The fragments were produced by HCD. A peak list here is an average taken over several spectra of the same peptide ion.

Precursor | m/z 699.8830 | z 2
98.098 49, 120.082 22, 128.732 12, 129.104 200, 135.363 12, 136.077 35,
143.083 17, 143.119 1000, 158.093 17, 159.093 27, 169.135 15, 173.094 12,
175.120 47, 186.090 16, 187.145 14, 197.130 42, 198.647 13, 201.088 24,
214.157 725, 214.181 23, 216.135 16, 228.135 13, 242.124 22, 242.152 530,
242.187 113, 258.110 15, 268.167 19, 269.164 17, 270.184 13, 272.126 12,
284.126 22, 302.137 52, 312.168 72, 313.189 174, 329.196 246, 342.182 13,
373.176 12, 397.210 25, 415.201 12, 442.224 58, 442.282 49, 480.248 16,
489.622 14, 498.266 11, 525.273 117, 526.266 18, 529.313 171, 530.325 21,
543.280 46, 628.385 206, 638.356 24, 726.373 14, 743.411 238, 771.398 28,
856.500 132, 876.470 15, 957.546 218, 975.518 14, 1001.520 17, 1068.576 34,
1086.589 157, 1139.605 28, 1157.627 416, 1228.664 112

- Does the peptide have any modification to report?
  Yes, it carries carbamidomethylation on the N-terminus.

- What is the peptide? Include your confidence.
    (cam)-LAAETIDVSLPGR (very strong)

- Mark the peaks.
    143.08 int. AA
  143.12 a1
  158.09 y1-NH3
  173.09 int. AE-CO
  175.12 y1
  201.09 int. AE
  214.16 a2
  242.15 b2
  268.17 int. LPG
  272.13 int. AAE
  284.13 int. AET-H2O
  302.14 int. AET
  312.17 y3-NH3
  313.19 b3
  329.20 y3
  373.18 int. AAET
  442.28 y4
  525.27 b5-H2O
  529.31 y5
  530.33 y5 M+1
  543.28 b5
  628.39 y6
  638.36 b6-H2O
  743.41 y7
  771.40 b7
  856.50 y8
  957.55 y9
  1068.58 y10-H2O
  1086.59 y10
  1139.61 y11-H2O
  1157.63 y11
  1228.66 y12

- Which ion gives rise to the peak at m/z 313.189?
  What appears at m/z 313.189 is b3, namely the first 3 residues (LAA), charge 1+.